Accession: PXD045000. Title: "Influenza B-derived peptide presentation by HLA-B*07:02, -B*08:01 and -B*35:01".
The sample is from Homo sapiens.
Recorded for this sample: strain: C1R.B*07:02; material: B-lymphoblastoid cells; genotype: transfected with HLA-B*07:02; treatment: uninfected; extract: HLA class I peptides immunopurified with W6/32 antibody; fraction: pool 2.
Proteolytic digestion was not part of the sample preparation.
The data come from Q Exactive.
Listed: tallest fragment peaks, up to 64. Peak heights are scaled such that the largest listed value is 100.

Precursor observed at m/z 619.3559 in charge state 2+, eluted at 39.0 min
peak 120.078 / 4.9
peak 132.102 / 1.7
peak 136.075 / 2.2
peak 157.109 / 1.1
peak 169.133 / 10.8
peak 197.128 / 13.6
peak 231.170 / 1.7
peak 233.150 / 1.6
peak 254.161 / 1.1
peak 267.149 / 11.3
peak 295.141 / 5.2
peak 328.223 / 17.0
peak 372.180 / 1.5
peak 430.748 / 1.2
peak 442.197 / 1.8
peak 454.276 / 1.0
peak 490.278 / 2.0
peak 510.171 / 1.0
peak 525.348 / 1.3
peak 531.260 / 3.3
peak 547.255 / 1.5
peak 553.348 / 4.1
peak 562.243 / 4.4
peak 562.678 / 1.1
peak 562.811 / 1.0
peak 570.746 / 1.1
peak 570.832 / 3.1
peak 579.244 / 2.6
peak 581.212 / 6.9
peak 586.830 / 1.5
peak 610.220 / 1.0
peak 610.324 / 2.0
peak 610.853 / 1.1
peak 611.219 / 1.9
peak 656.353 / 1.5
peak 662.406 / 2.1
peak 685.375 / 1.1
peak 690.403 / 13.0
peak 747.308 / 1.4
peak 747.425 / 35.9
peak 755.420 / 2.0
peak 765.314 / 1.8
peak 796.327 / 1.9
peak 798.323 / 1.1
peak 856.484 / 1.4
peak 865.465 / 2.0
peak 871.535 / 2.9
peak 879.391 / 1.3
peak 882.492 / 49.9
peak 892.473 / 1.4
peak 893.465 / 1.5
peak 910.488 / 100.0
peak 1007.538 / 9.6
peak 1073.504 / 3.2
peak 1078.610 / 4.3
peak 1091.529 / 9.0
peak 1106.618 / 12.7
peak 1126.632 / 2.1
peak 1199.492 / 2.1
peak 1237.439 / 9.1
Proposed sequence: RPSLVHGYPVL
Estimated probability: 99%
Formula: C58H92N16O14
Intensity explained: 73%
Cleavages seen: 8 of 10
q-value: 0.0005
Neutral mass: 1236.697 Da
Order not shown by the fragments: R1-P2, S3-L4
Assignments: 910.488: b8, 882.492: a8, 747.425: b7, 328.223: y3, 197.128: internal-PV, 690.403: b6, 1106.618: b10, 169.133: internal-PV-CO, 1007.538: b9, 1078.610: a10, 553.348: b5, 136.075: Imm-Y, 662.406: a6, 231.170: y2, 132.102: y1, 893.465: b8-NH3, 892.473: b8-H2O, 525.348: a5, 254.161: b2, 454.276: b4